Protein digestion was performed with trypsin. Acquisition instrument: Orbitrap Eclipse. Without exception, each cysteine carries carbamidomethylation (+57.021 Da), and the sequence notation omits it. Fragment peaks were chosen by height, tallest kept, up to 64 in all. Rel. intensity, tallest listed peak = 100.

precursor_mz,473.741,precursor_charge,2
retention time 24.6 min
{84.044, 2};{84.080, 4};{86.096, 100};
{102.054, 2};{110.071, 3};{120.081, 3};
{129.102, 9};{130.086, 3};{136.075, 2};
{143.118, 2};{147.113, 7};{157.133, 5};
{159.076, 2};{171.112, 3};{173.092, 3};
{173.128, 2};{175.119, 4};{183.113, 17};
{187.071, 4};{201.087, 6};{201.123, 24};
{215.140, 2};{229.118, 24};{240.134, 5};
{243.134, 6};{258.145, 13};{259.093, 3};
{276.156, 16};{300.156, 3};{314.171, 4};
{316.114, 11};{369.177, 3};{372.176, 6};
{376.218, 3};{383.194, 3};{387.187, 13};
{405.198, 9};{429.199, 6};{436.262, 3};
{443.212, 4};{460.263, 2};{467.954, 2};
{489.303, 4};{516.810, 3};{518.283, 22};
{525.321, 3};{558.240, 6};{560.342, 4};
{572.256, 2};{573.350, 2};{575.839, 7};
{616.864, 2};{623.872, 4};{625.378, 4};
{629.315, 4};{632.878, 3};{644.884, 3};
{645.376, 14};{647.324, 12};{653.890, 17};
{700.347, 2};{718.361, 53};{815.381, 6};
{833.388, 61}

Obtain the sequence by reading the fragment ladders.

Neutral precursor mass: 945.467 Da, from m/z 473.741 at charge 2+.

y series from the C-terminal end, starting value H2O + H+ (19.018):
y1 147.113: +128.095 = K
y2 276.156: +129.043 = E
y3 405.198: +129.042 = E
y4 518.283: +113.085 = L/I
y5 647.324: +129.041 = E
y6 718.361: +71.037 = A
y7 833.388: +115.027 = D
What remains between the final y ion and the whole peptide (MH+)? 113.09 = L/I

b ions read from the N-terminal end; the starting point is a proton (1.007):
b2 229.118: +228.111 = a gap that fits D + L/I, or E + V, or M + P (order open)
b3 300.156: +71.038 = A
b4 429.199: +129.043 = E

The spectrum is assigned to LDAELEEK, calculated mass 945.465 Da. Telling L from I takes more than these masses.

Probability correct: 99%
Fragment ions: Imm-L/I (86.096), y7 (833.388), y6 (718.361), a2 (201.123), b2 (229.118), y4 (518.283), y2 (276.156), y2-H2O (258.145), y3-H2O (387.187), y5 (647.324), int DAE (316.114), y1-H2O (129.102), y3 (405.198), y1 (147.113), b4 (429.199), int EL (243.134), y7-H2O (815.381), int AE (201.087), int ELE (372.176), Imm-K-NH3 (84.080), int AEL (314.171), y5-H2O (629.315), int AELE (443.212), int DA (187.071), b3 (300.156), y1-NH3 (130.086), int EE (259.093), int AE-CO (173.092), int DA-CO (159.076), y6-H2O (700.347), Imm-E (102.054), Imm-E-H2O (84.044), int EL-CO (215.140)